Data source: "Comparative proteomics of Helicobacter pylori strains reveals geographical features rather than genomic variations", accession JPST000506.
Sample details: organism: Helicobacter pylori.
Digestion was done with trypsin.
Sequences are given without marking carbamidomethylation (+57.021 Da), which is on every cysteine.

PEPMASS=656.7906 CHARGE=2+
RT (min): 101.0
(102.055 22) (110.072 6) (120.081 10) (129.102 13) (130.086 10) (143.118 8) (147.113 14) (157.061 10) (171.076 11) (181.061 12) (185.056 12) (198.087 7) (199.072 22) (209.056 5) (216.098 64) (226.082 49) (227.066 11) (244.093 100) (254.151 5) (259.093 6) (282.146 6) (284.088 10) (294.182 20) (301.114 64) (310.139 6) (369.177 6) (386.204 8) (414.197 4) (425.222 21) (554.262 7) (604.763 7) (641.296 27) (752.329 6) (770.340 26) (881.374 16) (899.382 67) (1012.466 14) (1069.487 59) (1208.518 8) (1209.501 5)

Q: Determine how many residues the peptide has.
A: A total of 11 residues.

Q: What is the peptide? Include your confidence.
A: NEGIEESEMFK
Assignment confidence: very high, 99%

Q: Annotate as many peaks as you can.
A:
147.113 y(1)
294.182 y(2)
425.222 y(3)
554.262 y(4)
641.296 y(5)
770.340 y(6)
899.382 y(7)
1012.466 y(8)
1069.487 y(9)
244.093 b(2)
301.114 b(3)
414.197 b(4)
129.102 y(1)-H2O
130.086 y(1)-NH3
752.329 y(6)-H2O
881.374 y(7)-H2O
226.082 b(2)-H2O
227.066 b(2)-NH3
284.088 b(3)-NH3
216.098 a(2)
386.204 a(4)
259.093 internal EE
102.055 imm. E
120.081 imm. F

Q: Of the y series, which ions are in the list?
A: y1, y2, y3, y4, y5, y6, y7, y8 and y9.

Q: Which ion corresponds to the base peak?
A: The peak at m/z 244.093 is b(2): the first 2 residues (NE), charge 1+.

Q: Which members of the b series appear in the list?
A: b2, b3 and b4.

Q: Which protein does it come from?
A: Cytochrome c biogenesis protein CcsA (ccsA, A0ABD7CCV1, Helicobacter pylori), residues 204 to 214 (other genes whose proteins hold it: 13).